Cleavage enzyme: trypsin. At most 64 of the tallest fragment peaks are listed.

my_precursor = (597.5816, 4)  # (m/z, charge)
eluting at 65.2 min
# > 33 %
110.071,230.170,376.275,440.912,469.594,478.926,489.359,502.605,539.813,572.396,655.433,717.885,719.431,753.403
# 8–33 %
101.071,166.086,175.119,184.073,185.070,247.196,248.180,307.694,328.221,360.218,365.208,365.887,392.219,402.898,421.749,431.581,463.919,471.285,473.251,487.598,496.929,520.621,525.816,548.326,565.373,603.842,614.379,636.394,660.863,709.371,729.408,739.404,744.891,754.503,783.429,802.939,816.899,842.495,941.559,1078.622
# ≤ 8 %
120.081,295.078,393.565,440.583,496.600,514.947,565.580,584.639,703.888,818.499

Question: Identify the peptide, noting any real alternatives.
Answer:
- [TMT6plex]-RLDDIVHQNNAVM[Oxidation]M[Oxidation]LK[TMT6plex] - very strong, 99%

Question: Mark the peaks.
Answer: 101.071 -> Imm-Q | 110.071 -> Imm-H | 230.170 -> intact tag | 295.078 -> int(M[Oxidation]M[Oxidation]) | 307.694 -> b3++ | 360.218 -> y4-CH4SO++ | 365.208 -> b4++ | 376.275 -> y1 | 392.219 -> y4++ | 402.898 -> b8+++ | 421.749 -> b5++ | 440.912 -> b9+++ | 471.285 -> b6++ | 478.926 -> b10+++ | 489.359 -> y2 | 502.605 -> b11+++ | 539.813 -> b7++ | 572.396 -> y3-CH4SO | 584.639 -> b13+++ | 603.842 -> b8++ | 614.379 -> b3 | 636.394 -> y3 | 660.863 -> b9++ | 709.371 -> b10-NH3++ | 717.885 -> b10++ | 719.431 -> y4-CH4SO | 729.408 -> b4 | 744.891 -> b11-NH3++ | 753.403 -> b11++ | 783.429 -> y4 | 802.939 -> b12++ | 818.499 -> y5-CH4SO | 842.495 -> b5 | 941.559 -> b6 | 1078.622 -> b7

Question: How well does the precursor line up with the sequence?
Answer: The deviation from the calculated m/z of 597.5789 is +4.4 ppm.

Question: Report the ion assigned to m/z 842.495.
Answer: The peak at m/z 842.495 is assigned to b5, which represents the first 5 residues (RLDDI), charge 1+.

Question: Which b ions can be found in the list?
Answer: b3, b4, b5, b6, b7, b8, b9, b10, b11, b12 and b13.